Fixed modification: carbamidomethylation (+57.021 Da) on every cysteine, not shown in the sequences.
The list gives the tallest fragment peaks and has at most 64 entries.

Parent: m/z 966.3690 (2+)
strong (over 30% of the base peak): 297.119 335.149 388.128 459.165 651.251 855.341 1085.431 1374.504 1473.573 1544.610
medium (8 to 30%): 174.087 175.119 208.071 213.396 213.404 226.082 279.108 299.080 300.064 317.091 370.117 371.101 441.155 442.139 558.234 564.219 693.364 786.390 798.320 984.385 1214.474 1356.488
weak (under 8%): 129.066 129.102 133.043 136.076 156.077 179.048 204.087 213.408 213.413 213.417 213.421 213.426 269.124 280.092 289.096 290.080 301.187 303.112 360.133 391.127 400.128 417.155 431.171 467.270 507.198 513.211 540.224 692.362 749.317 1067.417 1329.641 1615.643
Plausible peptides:
1. [Acetyl]-NCAAVCETEGFSGGDCR	likely
Explained peaks: 1374.504: y12, 459.165: b4, 388.128: b3, 335.149: y2, 855.341: y8, 1473.573: y13, 651.251: y6, 1085.431: y10, 1544.610: y14, 1214.474: y11, 441.155: b4-H2O, 370.117: b3-H2O, 317.091: b2, 558.234: b5, 299.080: b2-H2O, 564.219: y5, 984.385: y9, 798.320: y7, 1356.488: y12-H2O, 175.119: y1, 371.101: b3-NH3, 442.139: b4-NH3, 300.064: b2-NH3, 303.112: int. CAA, 1615.643: y15, 507.198: y4, 540.224: b5-H2O, 360.133: a3, 133.043: imm. C(cam), 289.096: a2, 290.080: int. CE, 1067.417: y10-H2O, 129.066: a1, 391.127: int. CET, 431.171: a4

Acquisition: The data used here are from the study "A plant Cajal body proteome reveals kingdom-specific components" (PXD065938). The origin of the sample is Nicotiana benthamiana. Recorded for this sample: material: leaf; extract: streptavidin-enriched biotinylated proteins; treatment: biotin labelling; method: Q Exactive HF, top7; pooled peak list. Digestion of the proteins employed trypsin. Multiply charged fragments may be listed at their singly charged m/z, since the data were charge-deconvoluted.